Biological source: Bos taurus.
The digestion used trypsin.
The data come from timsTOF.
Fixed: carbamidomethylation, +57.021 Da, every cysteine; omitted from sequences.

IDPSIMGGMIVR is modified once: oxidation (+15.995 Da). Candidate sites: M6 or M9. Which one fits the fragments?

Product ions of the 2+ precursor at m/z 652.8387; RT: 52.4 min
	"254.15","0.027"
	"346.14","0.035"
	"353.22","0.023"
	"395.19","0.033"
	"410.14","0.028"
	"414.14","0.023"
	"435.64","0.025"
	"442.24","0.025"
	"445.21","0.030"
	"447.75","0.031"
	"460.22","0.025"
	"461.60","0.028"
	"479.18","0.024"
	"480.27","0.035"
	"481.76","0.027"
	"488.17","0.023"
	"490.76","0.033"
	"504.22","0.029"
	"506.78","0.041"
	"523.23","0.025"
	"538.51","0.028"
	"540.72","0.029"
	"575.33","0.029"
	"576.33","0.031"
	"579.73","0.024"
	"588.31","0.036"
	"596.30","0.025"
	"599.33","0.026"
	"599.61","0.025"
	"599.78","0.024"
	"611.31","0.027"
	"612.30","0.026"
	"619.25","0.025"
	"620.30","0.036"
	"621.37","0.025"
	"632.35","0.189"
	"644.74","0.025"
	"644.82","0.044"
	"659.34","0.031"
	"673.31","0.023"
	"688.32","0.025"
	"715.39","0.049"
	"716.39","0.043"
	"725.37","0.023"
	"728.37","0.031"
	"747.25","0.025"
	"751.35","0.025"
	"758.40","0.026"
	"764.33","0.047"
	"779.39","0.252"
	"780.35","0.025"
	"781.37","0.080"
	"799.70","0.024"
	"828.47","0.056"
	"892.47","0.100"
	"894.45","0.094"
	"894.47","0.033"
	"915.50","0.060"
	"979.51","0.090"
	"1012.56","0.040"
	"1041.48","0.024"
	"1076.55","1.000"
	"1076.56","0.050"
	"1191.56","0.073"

y5 at 575.33, y6 at 632.35 and b6 at 673.31 can be explained by M6 but not by M9. The site is M6, and the peptide is written IDPSIM(ox)GGMIVR.

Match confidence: confident
Ion assignments: 395.19 b4-H2O, 445.21 internal PSIM(ox), 575.33 y5, 596.30 y11 2+, 632.35 y6, 673.31 b6, 715.39 y7-CH4SO, 779.39 y7, 828.47 y8-CH4SO, 892.47 y8, 915.50 y9-CH4SO, 979.51 y9, 1012.56 y10-CH4SO, 1076.56 y10